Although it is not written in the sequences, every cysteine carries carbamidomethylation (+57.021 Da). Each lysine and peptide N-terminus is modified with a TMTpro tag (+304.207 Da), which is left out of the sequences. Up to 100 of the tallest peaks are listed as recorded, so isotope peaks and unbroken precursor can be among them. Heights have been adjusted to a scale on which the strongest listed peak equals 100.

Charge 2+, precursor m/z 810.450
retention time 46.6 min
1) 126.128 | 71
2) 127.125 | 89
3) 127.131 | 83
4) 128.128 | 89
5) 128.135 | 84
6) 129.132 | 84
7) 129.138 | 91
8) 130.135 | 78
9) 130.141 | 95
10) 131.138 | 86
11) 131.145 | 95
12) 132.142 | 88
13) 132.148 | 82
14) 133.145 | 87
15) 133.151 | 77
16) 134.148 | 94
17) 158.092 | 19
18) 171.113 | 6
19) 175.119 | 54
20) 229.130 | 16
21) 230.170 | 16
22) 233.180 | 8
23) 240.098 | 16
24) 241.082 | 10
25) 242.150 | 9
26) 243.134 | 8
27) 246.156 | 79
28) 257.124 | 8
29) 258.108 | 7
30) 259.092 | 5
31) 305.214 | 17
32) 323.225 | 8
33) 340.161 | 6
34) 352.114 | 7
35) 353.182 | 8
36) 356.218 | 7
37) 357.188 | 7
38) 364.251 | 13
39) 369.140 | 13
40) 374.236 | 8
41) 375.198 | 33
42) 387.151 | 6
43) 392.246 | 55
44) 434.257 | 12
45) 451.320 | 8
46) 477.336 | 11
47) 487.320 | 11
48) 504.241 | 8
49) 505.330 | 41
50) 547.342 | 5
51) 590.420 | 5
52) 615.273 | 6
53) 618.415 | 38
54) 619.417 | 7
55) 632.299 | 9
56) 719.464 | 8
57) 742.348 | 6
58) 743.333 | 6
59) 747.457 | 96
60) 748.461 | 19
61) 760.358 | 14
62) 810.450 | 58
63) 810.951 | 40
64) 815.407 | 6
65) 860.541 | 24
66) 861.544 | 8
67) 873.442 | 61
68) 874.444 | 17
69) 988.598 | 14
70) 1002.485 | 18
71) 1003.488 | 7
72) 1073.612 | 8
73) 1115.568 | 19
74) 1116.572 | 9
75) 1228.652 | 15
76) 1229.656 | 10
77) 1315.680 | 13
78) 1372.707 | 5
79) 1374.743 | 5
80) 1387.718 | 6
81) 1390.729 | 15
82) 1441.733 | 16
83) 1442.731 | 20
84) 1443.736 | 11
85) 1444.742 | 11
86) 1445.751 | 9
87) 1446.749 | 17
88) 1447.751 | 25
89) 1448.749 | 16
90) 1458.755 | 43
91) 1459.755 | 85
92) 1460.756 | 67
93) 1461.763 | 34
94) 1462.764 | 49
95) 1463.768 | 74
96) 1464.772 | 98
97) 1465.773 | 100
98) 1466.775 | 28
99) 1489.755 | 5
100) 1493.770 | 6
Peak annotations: y1 +R 175.119; y2 +A 246.156; y3 +E 375.198; y4 +E 504.241; y5 +Q 632.299; y6 +Q 760.358; y7 +I 873.442; y8 +E 1002.485; y9 +L 1115.568; y10 +L 1228.652; b1 +S 392.246; b2 +L 505.330; b3 +L 618.415; b4 +E 747.457; b5 +I 860.541; b6 +Q 988.598; b9 +QEE 1374.743; y1-NH3 158.092; y2-NH3 229.130; y3-H2O 357.188; y5-NH3 615.273; y6-H2O 742.348; y6-NH3 743.333; b2-H2O 487.320; a1 364.251; a2 477.336; a3 590.420; a4 719.464; prec++ 810.450; internal QE-H2O 240.098; internal EE-H2O 241.082; internal IQ 242.150; internal LE 243.134; internal QQ 257.124; internal QE 258.108; internal EE 259.092; internal LLE 356.218; internal QEE-H2O 369.140; internal QEE 387.151; tag ion 305.214; tag reporter 126.128; tag reporter 127.125; tag reporter 127.131; tag reporter 128.128; tag reporter 128.135; tag reporter 129.132; tag reporter 129.138; tag reporter 130.135; tag reporter 130.141; tag reporter 131.138; tag reporter 131.145; tag reporter 132.142; tag reporter 132.148; tag reporter 133.145; tag reporter 133.151; tag reporter 134.148; b3 isotope 619.417; b4 isotope 748.461; prec++ isotope 810.951; b5 isotope 861.544; y7 isotope 874.444; y8 isotope 1003.488; y9 isotope 1116.572; y10 isotope 1229.656
Assignment: SLLEIQQEEAR
ID confidence: 0.99
Other possibilities: none found
Molecular formula: C63[13C]7H119N17[15N]2O24
Calculated monoisotopic mass: 1618.8851 Da
Matched intensity: 73%
Cleavages seen: 10 of 10
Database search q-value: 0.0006

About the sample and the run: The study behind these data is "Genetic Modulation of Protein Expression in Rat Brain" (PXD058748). The sample was sourced from Rattus norvegicus. Conditions of this sample: material: whole brain. Digest: trypsin. MS/MS on Orbitrap Fusion, fragmentation by HCD.